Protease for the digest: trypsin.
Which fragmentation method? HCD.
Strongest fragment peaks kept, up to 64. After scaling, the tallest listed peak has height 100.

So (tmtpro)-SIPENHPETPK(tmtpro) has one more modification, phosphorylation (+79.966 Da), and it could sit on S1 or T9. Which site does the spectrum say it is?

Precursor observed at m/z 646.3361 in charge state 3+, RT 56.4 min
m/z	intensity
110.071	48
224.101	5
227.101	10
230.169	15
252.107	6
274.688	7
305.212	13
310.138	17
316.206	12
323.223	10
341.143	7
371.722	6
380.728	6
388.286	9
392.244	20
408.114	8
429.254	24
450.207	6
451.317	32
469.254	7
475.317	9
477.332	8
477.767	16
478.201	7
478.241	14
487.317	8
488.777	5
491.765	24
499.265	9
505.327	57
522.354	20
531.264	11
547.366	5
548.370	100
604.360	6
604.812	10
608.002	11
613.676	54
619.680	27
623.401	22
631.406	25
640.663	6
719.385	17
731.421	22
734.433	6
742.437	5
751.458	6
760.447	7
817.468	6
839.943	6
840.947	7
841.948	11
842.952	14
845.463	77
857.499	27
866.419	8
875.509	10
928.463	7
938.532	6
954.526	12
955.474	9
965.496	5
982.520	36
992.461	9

Compatible with b2 at 505.327, b5 at 845.463 and b6 at 982.520: T9. Not compatible: S1. The modification resides on T9; written in full, (tmtpro)-SIPENHPET(ph)PK(tmtpro).

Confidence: confident, 99%
Ion assignments: 110.071 [imm(H)], 227.101 [internal PE], 252.107 [internal NH], 274.688 [y2²⁺], 305.212 [whole tag], 316.206 [y3-H3PO4²⁺], 341.143 [internal PEN], 380.728 [y4-H3PO4²⁺], 392.244 [b1], 408.114 [internal PET(ph)], 429.254 [y5-H3PO4²⁺], 451.317 [y1], 477.332 [a2], 478.201 [internal PENH], 478.241 [y5²⁺], 487.317 [b2-H2O], 491.765 [b6²⁺], 505.327 [b2], 548.370 [y2], 604.812 [b8²⁺], 613.676 [parent-H3PO4³⁺], 631.406 [y3-H3PO4], 640.663 [parent-NH3³⁺], 731.421 [b4], 760.447 [y4-H3PO4], 817.468 [a5], 845.463 [b5], 857.499 [y5-H3PO4], 954.526 [a6], 955.474 [y5], 965.496 [b6-NH3], 982.520 [b6]